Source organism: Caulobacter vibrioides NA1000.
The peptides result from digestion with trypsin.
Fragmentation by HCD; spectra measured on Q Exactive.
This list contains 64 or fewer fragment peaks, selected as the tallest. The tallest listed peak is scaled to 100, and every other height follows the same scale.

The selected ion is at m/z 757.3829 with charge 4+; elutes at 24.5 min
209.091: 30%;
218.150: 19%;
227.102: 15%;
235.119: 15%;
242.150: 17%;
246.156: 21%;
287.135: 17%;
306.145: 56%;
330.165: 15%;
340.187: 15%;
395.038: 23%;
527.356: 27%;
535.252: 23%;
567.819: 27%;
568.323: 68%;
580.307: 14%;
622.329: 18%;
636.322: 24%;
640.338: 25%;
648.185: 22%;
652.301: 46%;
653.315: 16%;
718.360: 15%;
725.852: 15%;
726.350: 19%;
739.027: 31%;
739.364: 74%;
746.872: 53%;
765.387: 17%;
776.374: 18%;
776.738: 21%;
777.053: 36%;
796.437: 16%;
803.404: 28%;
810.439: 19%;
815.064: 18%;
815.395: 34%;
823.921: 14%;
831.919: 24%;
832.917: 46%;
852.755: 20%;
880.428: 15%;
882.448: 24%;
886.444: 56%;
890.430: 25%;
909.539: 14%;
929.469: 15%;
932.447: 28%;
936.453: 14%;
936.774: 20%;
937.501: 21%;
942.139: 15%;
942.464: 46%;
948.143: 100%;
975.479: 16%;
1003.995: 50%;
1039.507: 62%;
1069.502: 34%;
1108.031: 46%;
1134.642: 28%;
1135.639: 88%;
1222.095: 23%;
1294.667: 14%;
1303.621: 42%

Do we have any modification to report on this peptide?
Negative.

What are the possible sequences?
ALGQTIDIHAGGIDLTFPHHENEVAQSR (99%)

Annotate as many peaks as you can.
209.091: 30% [none];
218.150: 19% [none];
227.102: 15% [none];
235.119: 15% [PH internal];
242.150: 17% [b3];
246.156: 21% [none];
287.135: 17% [GQT internal];
306.145: 56% [none];
330.165: 15% [TID internal];
340.187: 15% [none];
395.038: 23% [none];
527.356: 27% [none];
535.252: 23% [y9^2];
567.819: 27% [none];
568.323: 68% [none];
580.307: 14% [none];
622.329: 18% [none];
636.322: 24% [none];
640.338: 25% [none];
648.185: 22% [none];
652.301: 46% [y11^2];
653.315: 16% [none];
718.360: 15% [none];
725.852: 15% [y12^2];
726.350: 19% [y12^2 13C];
739.027: 31% [y20^3];
739.364: 74% [y20^3 13C];
746.872: 53% [none];
765.387: 17% [none];
776.374: 18% [y13^2];
776.738: 21% [none];
777.053: 36% [none];
796.437: 16% [none];
803.404: 28% [y7];
810.439: 19% [none];
815.064: 18% [y22^3];
815.395: 34% [y22^3 13C];
823.921: 14% [y14-18^2];
831.919: 24% [none];
832.917: 46% [y14^2];
852.755: 20% [y23^3];
880.428: 15% [none];
882.448: 24% [none];
886.444: 56% [y24^3];
890.430: 25% [y15^2];
909.539: 14% [none];
929.469: 15% [none];
932.447: 28% [y8];
936.453: 14% [none];
936.774: 20% [none];
937.501: 21% [none];
942.139: 15% [none];
942.464: 46% [none];
948.143: 100% [y26^3];
975.479: 16% [y17^2];
1003.995: 50% [y18^2];
1039.507: 62% [y19^2];
1069.502: 34% [y9];
1108.031: 46% [y20^2];
1134.642: 28% [none];
1135.639: 88% [none];
1222.095: 23% [y22^2];
1294.667: 14% [none];
1303.621: 42% [y11]

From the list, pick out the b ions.
b3.

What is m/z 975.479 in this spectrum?
The peak at m/z 975.479 comes from y17^2, that is, the last 17 residues (GIDLTFPHHENEVAQSR), charge 2+.

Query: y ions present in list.
y7, y8, y9, y11, y12, y13, y14, y15, y17, y18, y19, y20, y22, y23, y24 and y26.